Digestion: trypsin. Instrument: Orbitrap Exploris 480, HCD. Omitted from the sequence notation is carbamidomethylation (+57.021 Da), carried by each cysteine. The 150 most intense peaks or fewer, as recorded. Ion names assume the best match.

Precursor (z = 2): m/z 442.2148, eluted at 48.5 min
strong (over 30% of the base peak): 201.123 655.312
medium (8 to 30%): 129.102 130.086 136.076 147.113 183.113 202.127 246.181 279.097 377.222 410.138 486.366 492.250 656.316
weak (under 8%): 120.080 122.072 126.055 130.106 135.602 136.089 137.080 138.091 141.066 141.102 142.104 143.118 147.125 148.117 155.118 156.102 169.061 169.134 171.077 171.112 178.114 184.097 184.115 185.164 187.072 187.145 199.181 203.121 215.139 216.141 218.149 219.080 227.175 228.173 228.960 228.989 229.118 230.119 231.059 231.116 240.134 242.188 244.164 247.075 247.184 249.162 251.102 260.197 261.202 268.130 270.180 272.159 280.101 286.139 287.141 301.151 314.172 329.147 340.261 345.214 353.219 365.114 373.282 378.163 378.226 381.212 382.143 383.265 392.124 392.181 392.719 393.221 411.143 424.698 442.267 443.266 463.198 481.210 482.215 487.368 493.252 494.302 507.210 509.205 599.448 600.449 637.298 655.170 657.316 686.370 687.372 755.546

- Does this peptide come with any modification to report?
  No modifications to list.

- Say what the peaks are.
  129.102 = y1-H2O+, 130.086 = y1-NH3+, 130.106 = y1-H2O+ M+1, 136.076 = Y immonium, 137.080 = Y immonium M+1, 147.113 = y1+, 148.117 = y1+ M+1, 201.123 = a2+, 202.127 = a2+ M+1, 203.121 = internal MV-CO, 219.080 = internal DM-CO, 229.118 = b2+, 231.116 = internal MV, 246.181 = y2+, 247.075 = internal DM, 247.184 = y2+ M+1, 251.102 = internal YD-CO, 279.097 = internal YD, 280.101 = internal YD M+1, 377.222 = y3+, 378.226 = y3+ M+1, 392.181 = b3+, 410.138 = internal YDM, 411.143 = internal YDM M+1, 492.250 = y4+, 493.252 = y4+ M+1, 507.210 = b4+, 509.205 = internal YDMV, 637.298 = y5-H2O+, 655.312 = y5+, 656.316 = y5+ M+1, 657.316 = y5+ M+2

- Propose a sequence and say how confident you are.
  DLYDMVK (95%)

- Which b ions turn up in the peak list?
  b2, b3 and b4.

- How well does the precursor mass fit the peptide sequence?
  Theory gives m/z 442.2151; the error is then -0.7 ppm.

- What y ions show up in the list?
  y1, y2, y3, y4 and y5.

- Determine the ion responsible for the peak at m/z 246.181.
  m/z 246.181 is assigned as y2+, that is, the last 2 residues (VK), charge 1+.